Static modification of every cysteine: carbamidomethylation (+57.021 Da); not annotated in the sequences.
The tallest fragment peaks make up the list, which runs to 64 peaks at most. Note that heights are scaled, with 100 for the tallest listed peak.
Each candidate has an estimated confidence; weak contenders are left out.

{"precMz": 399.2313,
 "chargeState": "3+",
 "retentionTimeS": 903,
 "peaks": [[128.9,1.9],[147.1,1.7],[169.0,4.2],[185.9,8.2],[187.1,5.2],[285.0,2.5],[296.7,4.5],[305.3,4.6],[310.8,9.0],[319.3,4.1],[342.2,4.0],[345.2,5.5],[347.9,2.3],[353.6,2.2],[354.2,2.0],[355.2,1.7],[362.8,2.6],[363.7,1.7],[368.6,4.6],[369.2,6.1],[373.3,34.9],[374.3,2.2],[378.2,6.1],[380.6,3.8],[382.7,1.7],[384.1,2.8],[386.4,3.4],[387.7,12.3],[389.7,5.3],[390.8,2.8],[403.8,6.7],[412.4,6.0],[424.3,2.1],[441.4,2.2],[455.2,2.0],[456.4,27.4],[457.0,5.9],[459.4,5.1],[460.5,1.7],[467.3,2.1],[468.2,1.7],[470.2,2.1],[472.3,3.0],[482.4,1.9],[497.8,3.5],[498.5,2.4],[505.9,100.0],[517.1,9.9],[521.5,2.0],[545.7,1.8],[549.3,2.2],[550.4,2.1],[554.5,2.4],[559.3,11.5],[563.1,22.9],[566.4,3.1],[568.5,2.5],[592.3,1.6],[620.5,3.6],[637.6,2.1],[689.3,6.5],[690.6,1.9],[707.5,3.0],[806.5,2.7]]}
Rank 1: ANVRPVSVPEK (99%)
Calculated monoisotopic mass: 1194.6721 Da; Error: -0.0 ppm; Share of listed intensity explained: 59%; Backbone bonds with an ion: 7 of 10; Precursor neutral mass: 1194.672 Da; Termini: one end was not made by the enzyme; Residues the ladder does not order: P5-V6, P9-K11
Marked peaks: {"185.9": "b2", "285.0": "b3", "319.3": "b6^2", "362.8": "b7^2", "373.3": "y3", "374.3": "y3 iso1", "378.2": "y7^2", "412.4": "b8^2", "441.4": "b4", "456.4": "y8^2", "472.3": "y4", "505.9": "y9^2", "517.1": "b10-17^2", "559.3": "y5", "563.1": "y10^2"}

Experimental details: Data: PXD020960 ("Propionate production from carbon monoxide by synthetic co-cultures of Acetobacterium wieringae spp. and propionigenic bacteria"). The study's record names Acetobacterium wieringae and Anaerotignum neopropionicum DSM 3847. Experimental condition: strain: Acetobacterium wieringae strain JM + Anaerotignum neopropionicum DSM 3847; material: cell pellet; treatment: carbon monoxide with 20 mM acetate; medium: basal medium with 1 mM formate, 0.1 g/L yeast extract, 20 mM acetate, CO/N2/CO2 (50:30:20) headspace; time: day 15; extract: SDS lysate, in-gel trypsin digest; fraction: gel slice 2. Protease: trypsin. Instrument: LTQ Orbitrap; fragmentation: CID. Low-resolution MS/MS; allow 0.5 m/z on fragment masses.